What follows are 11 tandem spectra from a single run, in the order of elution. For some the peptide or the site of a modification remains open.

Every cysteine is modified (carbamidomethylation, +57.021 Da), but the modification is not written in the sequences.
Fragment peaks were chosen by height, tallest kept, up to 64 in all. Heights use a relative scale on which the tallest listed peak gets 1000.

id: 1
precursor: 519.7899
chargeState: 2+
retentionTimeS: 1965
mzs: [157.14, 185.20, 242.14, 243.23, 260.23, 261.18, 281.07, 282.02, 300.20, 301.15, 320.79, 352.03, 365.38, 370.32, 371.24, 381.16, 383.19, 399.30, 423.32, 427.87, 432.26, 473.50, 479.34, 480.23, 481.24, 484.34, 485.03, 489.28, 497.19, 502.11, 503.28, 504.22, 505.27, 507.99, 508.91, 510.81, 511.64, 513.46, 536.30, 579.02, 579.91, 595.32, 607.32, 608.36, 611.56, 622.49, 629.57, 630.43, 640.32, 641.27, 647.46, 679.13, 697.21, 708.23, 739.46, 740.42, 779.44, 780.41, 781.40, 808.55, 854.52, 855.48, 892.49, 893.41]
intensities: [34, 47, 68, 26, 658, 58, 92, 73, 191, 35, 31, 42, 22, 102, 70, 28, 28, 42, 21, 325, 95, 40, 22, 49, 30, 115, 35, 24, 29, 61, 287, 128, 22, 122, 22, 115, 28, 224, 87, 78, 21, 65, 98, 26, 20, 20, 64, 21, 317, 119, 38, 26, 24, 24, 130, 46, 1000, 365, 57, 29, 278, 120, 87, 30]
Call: ALDVHAGDLK
Assignment confidence: 99%
Calculated monoisotopic mass: 1037.5506 Da
Error: +14.1 ppm
Cleavages seen: 8 of 9
Annotation: 779.44 -> b8, 260.23 -> y2, 780.41 -> b8 13C, 427.87 -> y8²⁺, 640.32 -> y6, 503.28 -> y5, 854.52 -> y8, 300.20 -> b3, 739.46 -> y7, 504.22 -> y5 13C, 855.48 -> y8 13C, 641.27 -> y6 13C, 484.34 -> y9²⁺, 510.81 -> prec-H2O²⁺, 370.32 -> y7²⁺, 607.32 -> b6, 432.26 -> y4, 892.49 -> b9, 536.30 -> b5, 185.20 -> b2, 740.42 -> y7 13C, 399.30 -> b4, 157.14 -> a2, 893.41 -> b9 13C, 608.36 -> b6 13C, 622.49 -> y6-H2O

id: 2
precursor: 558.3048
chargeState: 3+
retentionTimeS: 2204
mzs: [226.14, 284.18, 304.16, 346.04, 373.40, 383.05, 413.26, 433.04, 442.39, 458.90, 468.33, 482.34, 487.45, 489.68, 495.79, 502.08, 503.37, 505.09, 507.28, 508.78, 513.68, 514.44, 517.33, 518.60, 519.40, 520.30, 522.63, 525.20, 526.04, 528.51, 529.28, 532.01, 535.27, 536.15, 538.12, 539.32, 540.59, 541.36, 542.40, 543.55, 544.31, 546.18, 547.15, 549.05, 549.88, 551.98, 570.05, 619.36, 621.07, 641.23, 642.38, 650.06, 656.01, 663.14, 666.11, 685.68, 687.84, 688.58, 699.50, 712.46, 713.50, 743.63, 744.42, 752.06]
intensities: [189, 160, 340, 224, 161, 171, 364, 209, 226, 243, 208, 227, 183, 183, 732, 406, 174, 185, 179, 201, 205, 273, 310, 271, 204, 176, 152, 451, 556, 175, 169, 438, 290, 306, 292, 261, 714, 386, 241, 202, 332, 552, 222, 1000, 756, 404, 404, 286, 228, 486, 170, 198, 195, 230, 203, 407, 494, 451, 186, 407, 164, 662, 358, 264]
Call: VAQHLGLELAAHEER
Assignment confidence: 99%
Calculated monoisotopic mass: 1671.8693 Da
Error: +13.9 ppm
Cleavages seen: 8 of 14
Annotation: 687.84 -> y12²⁺, 641.23 -> y5, 712.46 -> y6, 685.68 -> b13²⁺, 570.05 -> y4, 413.26 -> y7²⁺ or y11³⁺, 304.16 -> y2, 619.36 -> y11²⁺, 752.06 -> y13²⁺, 621.07 -> b12²⁺, 433.04 -> y3, 642.38 -> y5 13C, 713.50 -> y6 13C

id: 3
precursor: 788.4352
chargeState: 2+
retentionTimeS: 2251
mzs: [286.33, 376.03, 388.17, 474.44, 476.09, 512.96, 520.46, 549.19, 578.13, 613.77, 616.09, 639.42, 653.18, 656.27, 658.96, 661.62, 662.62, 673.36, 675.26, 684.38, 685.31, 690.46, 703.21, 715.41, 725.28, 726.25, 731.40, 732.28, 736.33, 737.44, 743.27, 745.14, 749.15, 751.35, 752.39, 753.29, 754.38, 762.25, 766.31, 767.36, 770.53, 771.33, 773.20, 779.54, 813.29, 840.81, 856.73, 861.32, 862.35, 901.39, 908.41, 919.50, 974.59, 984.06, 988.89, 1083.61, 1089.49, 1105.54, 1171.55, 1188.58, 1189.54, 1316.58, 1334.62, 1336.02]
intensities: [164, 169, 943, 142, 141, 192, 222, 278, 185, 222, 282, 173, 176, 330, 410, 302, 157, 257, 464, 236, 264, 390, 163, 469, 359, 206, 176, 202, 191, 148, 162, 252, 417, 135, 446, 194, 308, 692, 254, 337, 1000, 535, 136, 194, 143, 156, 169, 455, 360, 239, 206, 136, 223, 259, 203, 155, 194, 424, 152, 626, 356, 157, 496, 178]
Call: IKTQMLADSTVPGSK
Assignment confidence: 99%
Calculated monoisotopic mass: 1574.8338 Da
Error: +14.0 ppm
Cleavages seen: 7 of 14
Annotation: 388.17 -> y4, 1188.58 -> b11, 1334.62 -> y13, 715.41 -> b6, 675.26 -> y7, 861.32 -> y9, 1105.54 -> y11, 1189.54 -> b11 13C, 901.39 -> b8, 974.59 -> y10, 1089.49 -> b10, 779.54 -> prec-H2O²⁺, 1316.58 -> y13-H2O, 1171.55 -> b11-NH3

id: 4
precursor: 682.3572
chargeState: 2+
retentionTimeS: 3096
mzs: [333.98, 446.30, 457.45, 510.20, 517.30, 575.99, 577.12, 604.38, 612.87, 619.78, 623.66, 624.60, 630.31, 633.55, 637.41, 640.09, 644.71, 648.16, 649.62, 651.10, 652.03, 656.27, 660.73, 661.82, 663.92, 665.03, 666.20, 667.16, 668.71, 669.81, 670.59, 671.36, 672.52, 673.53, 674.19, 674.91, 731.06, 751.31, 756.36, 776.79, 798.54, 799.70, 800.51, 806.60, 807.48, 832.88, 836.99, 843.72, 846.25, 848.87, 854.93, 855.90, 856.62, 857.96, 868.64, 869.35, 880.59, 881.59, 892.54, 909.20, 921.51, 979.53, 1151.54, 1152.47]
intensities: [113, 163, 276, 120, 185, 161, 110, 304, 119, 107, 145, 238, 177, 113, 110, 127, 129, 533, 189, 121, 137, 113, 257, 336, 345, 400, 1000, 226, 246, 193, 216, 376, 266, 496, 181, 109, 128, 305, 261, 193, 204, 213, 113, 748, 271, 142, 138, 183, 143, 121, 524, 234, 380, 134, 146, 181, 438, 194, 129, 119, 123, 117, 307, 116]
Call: LVGDVEFSAAAER
Assignment confidence: 90%
Calculated monoisotopic mass: 1362.6779 Da
Error: +16.0 ppm
Cleavages seen: 7 of 12
Annotation: 673.53 -> prec-H2O²⁺, 880.59 -> y8, 1151.54 -> y11, 751.31 -> y7, 604.38 -> y6, 881.59 -> y8 13C, 517.30 -> y5, 446.30 -> y4, 979.53 -> y9, 1152.47 -> y11 13C

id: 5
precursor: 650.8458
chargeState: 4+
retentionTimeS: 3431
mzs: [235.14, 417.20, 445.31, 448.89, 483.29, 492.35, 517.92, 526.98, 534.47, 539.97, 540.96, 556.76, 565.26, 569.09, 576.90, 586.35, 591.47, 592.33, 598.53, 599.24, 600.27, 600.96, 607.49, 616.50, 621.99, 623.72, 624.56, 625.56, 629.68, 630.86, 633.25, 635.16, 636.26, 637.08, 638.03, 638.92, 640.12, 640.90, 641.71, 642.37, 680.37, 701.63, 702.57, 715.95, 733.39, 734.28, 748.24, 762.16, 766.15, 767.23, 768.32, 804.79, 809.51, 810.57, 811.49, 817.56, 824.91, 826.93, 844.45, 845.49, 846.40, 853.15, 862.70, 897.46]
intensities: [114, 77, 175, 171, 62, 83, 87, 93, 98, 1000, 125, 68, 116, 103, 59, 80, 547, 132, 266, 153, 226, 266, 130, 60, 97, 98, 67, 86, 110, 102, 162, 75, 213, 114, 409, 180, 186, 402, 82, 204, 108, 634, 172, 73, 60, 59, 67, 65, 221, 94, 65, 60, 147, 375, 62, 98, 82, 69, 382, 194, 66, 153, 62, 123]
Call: QHAEVPAYSSELPLPHPYVVPGGR
Assignment confidence: 90%
Calculated monoisotopic mass: 2599.3183 Da
Error: +13.7 ppm
Cleavages seen: 9 of 23
Annotation: 539.97 -> y10²⁺ or y15³⁺, 701.63 -> y13²⁺, 844.45 -> y8, 810.57 -> b15²⁺, 600.27 -> b11²⁺, 766.15 -> y14²⁺, 845.49 -> y8 13C, 448.89 -> b8²⁺, 853.15 -> y16²⁺, 809.51 -> y15²⁺ or b23³⁺, 565.26 -> b5, 492.35 -> b9²⁺, 762.16 -> b14²⁺, 733.39 -> b7

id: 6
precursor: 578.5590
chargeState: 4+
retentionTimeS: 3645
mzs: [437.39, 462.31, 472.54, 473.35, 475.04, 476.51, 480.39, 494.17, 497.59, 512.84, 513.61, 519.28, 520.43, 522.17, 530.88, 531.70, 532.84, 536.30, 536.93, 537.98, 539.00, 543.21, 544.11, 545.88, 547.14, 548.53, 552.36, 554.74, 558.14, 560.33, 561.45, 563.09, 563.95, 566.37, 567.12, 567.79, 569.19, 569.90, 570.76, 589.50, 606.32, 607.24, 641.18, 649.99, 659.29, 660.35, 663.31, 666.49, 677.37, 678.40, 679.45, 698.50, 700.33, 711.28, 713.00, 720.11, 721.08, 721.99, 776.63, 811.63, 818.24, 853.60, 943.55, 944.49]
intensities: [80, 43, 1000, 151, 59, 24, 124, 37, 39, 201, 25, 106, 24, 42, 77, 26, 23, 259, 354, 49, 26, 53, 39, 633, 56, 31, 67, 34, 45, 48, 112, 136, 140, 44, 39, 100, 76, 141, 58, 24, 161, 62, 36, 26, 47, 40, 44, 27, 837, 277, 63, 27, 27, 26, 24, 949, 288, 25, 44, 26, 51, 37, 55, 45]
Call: DGRFVERIGFFNPVASGSEVK
Assignment confidence: 99%
Calculated monoisotopic mass: 2310.1757 Da
Error: +13.5 ppm
Cleavages seen: 8 of 20
Annotation: 720.11 -> b12²⁺, 677.37 -> y7, 545.88 -> b14³⁺, 536.93 -> y15³⁺, 678.40 -> y7 13C, 512.84 -> b13³⁺, 606.32 -> y6, 480.39 -> b12³⁺, 519.28 -> y5, 567.79 -> y11²⁺, 437.39 -> y9²⁺, 607.24 -> y6 13C, 462.31 -> y4, 520.43 -> y5 13C

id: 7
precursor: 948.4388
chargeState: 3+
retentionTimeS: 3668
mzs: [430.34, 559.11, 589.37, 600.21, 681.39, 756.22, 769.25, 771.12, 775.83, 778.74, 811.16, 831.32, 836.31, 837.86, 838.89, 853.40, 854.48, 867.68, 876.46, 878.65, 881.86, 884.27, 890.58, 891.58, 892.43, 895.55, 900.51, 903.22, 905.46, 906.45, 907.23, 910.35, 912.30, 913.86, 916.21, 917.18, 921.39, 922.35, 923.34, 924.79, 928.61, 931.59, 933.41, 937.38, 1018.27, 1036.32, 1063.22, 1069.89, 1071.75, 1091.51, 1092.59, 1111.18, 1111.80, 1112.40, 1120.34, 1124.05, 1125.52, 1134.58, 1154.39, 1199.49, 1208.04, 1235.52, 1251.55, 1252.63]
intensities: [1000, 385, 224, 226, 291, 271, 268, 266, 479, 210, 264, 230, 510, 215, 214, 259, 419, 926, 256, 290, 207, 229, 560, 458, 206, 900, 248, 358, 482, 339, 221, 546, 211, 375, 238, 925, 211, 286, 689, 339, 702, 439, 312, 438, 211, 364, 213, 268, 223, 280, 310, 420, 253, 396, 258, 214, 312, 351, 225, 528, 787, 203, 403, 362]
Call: EDFEERDDKEWLCHTLYFPGEK
Assignment confidence: 90%
Calculated monoisotopic mass: 2842.2545 Da
Error: +14.1 ppm
Cleavages seen: 9 of 21
Annotation: 430.34 -> y4, 905.46 -> y21³⁺, 775.83 -> y12²⁺, 1251.55 -> y10, 1036.32 -> b8, 1252.63 -> y10 13C, 1091.51 -> y9, 853.40 -> y7, 837.86 -> b19³⁺, 1018.27 -> b8-H2O, 921.39 -> b7

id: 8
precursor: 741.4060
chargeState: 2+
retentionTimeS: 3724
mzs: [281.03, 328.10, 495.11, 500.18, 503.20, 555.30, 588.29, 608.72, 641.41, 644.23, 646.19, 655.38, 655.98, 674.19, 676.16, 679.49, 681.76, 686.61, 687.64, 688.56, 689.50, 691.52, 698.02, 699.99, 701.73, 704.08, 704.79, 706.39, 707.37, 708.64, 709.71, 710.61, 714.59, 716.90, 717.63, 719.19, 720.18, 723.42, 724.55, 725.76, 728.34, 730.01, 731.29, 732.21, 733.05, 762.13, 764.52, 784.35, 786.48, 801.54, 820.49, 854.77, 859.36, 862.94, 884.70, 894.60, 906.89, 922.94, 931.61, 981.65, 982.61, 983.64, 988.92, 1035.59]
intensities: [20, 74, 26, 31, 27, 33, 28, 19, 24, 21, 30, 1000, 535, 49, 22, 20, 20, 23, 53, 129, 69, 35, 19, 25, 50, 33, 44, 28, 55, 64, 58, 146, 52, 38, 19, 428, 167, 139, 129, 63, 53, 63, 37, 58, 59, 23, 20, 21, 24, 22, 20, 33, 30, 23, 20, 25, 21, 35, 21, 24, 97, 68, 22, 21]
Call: TAPDDPALIQAIEK
Assignment confidence: 45%
Alternative assignments: TAPDDPALLQAIEK (prob. 45%)
These differ only by I and L, which have the same mass.
Annotation (first sequence): 655.38 -> y12²⁺, 982.61 -> y9, 983.64 -> y9 13C, 500.18 -> b5, 588.29 -> y5, 894.60 -> b9

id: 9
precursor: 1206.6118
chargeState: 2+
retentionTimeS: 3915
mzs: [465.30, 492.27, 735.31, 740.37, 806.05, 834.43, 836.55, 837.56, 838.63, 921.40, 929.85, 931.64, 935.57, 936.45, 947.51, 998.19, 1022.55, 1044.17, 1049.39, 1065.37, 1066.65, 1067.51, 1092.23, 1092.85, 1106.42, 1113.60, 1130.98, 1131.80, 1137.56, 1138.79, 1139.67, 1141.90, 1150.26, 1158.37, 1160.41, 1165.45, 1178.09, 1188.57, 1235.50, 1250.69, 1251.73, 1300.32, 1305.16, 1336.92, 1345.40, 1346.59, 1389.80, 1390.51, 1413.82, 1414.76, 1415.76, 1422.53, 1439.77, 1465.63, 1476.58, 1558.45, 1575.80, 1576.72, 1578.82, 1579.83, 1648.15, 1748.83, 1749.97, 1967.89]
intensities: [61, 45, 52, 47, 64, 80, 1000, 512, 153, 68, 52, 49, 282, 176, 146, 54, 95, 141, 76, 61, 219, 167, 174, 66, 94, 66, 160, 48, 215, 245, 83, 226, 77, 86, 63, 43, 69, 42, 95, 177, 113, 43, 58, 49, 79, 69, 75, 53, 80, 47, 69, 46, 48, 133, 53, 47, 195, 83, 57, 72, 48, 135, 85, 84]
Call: SSGHPVVGLITEWQDATGATETR
Assignment confidence: 90%
Calculated monoisotopic mass: 2411.1717 Da
Error: +15.5 ppm
Cleavages seen: 8 of 22
Annotation: 947.51 -> b10, 1748.83 -> y16, 1465.63 -> y13, 1235.50 -> y11, 1022.55 -> y19²⁺, 1749.97 -> y16 13C, 834.43 -> b9, 1049.39 -> y10, 921.40 -> y9, 735.31 -> y7

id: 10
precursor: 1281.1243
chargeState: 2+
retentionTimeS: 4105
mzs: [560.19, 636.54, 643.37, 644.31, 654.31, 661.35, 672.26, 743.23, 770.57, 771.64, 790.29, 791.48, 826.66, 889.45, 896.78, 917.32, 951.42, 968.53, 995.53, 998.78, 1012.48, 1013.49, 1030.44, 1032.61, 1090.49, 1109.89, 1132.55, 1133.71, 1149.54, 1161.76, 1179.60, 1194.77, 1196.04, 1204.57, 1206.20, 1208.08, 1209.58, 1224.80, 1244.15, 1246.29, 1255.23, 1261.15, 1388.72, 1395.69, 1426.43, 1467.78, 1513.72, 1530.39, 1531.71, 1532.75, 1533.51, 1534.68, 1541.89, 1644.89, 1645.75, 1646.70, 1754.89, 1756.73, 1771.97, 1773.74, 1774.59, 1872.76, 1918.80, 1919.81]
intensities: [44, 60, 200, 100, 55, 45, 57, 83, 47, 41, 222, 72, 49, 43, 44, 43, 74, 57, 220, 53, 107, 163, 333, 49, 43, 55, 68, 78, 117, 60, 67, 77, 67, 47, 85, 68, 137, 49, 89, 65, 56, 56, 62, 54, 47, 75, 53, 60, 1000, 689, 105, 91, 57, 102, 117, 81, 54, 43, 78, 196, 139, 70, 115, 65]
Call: TTDVTGNVELPEGVEMVM(+15.99)PGDNIK
Assignment confidence: 90%
Calculated monoisotopic mass: 2560.2037 Da
Error: +11.9 ppm
Cleavages seen: 8 of 23
Annotation: 1531.71 -> y14, 1532.75 -> y14 13C, 1030.44 -> b10, 790.29 -> y7, 643.37 -> y6, 1773.74 -> y16, 1013.49 -> b10-NH3, 1774.59 -> y16 13C, 1149.54 -> y10, 1645.75 -> y15 13C, 1918.80 -> b18, 1012.48 -> b10-H2O, 1644.89 -> y15, 644.31 -> y6 13C, 1771.97 -> b17, 791.48 -> y7 13C, 1872.76 -> y17, 1132.55 -> y10-NH3, 1919.81 -> b18 13C, 672.26 -> b7-NH3, 1541.89 -> b15, 1754.89 -> b17-NH3, 1395.69 -> b14-NH3, 661.35 -> a7, 1756.73 -> y16-NH3, 917.32 -> b9

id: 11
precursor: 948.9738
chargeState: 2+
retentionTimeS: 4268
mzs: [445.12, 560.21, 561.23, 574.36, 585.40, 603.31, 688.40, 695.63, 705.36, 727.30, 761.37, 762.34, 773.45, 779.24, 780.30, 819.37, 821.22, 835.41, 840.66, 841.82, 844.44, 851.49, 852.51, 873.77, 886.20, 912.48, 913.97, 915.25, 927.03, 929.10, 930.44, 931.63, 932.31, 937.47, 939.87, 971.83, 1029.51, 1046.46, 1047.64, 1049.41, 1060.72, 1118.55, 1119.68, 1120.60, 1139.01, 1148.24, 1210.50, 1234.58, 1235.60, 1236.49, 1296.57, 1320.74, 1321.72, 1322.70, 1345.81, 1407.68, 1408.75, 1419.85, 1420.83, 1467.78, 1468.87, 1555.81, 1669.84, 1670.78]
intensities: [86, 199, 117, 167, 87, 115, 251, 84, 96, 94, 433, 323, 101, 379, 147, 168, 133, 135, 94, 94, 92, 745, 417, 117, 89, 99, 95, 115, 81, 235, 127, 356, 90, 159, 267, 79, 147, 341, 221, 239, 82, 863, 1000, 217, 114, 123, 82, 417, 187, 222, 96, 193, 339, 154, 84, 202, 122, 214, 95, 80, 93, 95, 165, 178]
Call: QVDFSSDPAVYNQLWK
Assignment confidence: 90%
Calculated monoisotopic mass: 1895.9054 Da
Error: +14.6 ppm
Cleavages seen: 7 of 15
Annotation: 1118.55 -> y9, 851.49 -> y6, 761.37 -> b7-H2O, 852.51 -> y6 13C, 779.24 -> b7, 1046.46 -> b10, 939.87 -> prec-H2O²⁺, 688.40 -> y5, 1047.64 -> b10 13C, 1407.68 -> y12, 560.21 -> b5-NH3, 1320.74 -> y11, 1670.78 -> y14 13C, 574.36 -> y4, 1669.84 -> y14, 780.30 -> b7 13C, 1029.51 -> b10-NH3, 835.41 -> y14²⁺, 930.44 -> b9-NH3, 1408.75 -> y12 13C

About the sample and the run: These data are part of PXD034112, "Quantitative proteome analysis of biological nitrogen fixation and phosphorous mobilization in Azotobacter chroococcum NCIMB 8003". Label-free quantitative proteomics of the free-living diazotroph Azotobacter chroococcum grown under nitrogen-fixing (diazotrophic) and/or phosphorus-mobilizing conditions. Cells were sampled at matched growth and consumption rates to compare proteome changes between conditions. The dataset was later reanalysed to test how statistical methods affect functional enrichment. Recorded for this sample: organism: Azotobacter chroococcum; strain: NCIMB 8003; material: cells. Proteins were cut into peptides with trypsin. Instrument: Orbitrap Fusion, CID. MS2 resolution: low (0.5 m/z tolerance).